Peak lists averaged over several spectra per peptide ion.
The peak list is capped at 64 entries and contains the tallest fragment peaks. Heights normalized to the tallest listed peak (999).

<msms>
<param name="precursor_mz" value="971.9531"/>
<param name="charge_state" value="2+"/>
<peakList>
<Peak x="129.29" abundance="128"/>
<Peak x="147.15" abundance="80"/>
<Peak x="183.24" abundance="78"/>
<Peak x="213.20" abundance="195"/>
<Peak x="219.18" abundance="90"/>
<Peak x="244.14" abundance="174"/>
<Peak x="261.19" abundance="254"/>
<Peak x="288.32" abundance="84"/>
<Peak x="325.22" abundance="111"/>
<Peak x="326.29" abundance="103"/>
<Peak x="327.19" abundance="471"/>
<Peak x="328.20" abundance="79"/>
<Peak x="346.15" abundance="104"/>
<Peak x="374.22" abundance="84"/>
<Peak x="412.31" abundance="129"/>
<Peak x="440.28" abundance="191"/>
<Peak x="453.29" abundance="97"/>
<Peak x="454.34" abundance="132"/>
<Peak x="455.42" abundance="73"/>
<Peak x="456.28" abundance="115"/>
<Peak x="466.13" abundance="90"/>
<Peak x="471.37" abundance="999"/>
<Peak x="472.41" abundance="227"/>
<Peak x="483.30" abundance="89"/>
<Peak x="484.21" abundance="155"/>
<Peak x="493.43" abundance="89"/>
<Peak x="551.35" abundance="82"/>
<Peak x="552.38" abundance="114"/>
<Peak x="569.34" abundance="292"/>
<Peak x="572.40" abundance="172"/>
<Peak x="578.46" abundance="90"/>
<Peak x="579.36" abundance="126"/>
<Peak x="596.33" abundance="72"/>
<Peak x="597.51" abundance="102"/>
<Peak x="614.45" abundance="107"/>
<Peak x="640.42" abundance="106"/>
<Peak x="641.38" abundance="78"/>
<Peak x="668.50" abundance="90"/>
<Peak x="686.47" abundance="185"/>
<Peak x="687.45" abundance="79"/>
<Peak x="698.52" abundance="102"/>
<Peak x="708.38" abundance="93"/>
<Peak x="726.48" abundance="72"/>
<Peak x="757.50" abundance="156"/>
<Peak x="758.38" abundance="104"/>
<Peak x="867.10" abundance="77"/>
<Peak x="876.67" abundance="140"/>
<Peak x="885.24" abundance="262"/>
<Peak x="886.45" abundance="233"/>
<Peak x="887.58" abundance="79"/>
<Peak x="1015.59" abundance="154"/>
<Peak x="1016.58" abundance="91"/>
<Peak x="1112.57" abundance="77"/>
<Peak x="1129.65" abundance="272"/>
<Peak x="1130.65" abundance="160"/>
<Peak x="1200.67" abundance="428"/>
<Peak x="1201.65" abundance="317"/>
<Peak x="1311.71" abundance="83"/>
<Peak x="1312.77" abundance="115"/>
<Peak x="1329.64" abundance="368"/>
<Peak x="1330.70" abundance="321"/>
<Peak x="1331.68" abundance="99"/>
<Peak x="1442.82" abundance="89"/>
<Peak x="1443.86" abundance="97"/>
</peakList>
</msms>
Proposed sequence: SSPDNLEANEEANTPLNK
Conf.: 99%
Alternative assignments: none in contention
Elemental formula: C79H127N23O34; Calculated monoisotopic mass: 1941.8916 Da; Intensity explained: 58%; Bond coverage: 12 of 17
Labelled peaks:
* 261.19 = y2
* 374.22 = y3
* 471.37 = y4
* 572.40 = y5
* 686.47 = y6
* 757.50 = y7
* 1015.59 = y9
* 1129.65 = y10
* 1200.67 = y11
* 1329.64 = y12
* 1442.82 = y13
* 885.24 = y16²⁺
* 614.45 = b6
* 453.29 = y4-H2O
* 454.34 = y4-NH3
* 668.50 = y6-H2O
* 1112.57 = y10-NH3
* 1311.71 = y12-H2O
* 483.30 = b5-H2O
* 484.21 = b5-NH3
* 596.33 = b6-H2O
* 726.48 = b7-NH3
* 244.14 = a3 or y2-NH3
* 472.41 = y4+i
* 687.45 = y6+i
* 1016.58 = y9+i
* 1130.65 = y10+i
* 1201.65 = y11+i
* 1330.70 = y12+i
* 1443.86 = y13+i

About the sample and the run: Species of origin: Zea mays. Fragmentation used: HCD. Low-resolution MS/MS; allow 0.5 m/z on fragment masses.